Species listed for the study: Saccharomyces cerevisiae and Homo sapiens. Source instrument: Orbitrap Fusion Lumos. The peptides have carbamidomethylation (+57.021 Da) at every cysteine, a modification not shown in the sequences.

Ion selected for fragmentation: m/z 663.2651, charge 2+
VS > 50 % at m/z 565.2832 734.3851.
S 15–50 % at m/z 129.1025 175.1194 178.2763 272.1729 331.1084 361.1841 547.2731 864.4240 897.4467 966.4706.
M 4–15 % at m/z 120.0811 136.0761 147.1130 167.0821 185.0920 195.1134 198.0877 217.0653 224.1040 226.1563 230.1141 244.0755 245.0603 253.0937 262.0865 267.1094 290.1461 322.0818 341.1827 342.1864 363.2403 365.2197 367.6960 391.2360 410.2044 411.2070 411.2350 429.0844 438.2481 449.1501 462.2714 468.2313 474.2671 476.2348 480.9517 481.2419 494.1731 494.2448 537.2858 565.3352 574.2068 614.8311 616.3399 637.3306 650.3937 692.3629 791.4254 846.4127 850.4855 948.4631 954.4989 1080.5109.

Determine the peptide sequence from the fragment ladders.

Taking the precursor at m/z 663.2651 with its charge of 2+, we get a neutral mass of 1324.516 Da.

With water plus a proton (19.018) as the starting point, the y ladder from the C-terminus reads:
y1 175.1194: +156.1016 = R
y2 290.1461: +115.0267 = D
y3 361.1841: +71.0380 = A
y4 474.2671: +113.0830 = L/I
y5 637.3306: +163.0635 = Y
y6 734.3851: +97.0545 = P
y7 897.4467: +163.0616 = Y
Last y ion to whole peptide (MH+): 428.08 = an open gap

b-ion ladder, read starting at the N-terminus, from a single proton (1.007):
b2 262.0865: +261.0792 = a gap, perhaps C(+57.02) + T, or M(+15.99) + N
b3 429.0844: +166.9979 = S(+79.97)

These singly charged ions give only part of the sequence: <261.0792>S[Phospho]YPYLADR. I and L are not distinguished.

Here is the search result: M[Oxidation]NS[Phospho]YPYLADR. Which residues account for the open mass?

M[Oxidation]N accounts for the 261.0792 gap (calc. 261.078).
Total: 1324.516 Da calculated, 1324.516 Da from the precursor.

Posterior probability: 0.99
Interpreted peaks:
Y immonium 136.08
y1 175.12
b2-CH4SO 198.09
b2-H2O 244.08
b2-NH3 245.06
b2 262.09
y2 290.15
b3-H3PO4 331.11
y3 361.18
y6^2 367.70
b3 429.08
y4 474.27
b4-H3PO4 494.17
y5 637.33
y6 734.39
y7 897.45
y8-H3PO4 966.47
y9-H3PO4 1080.51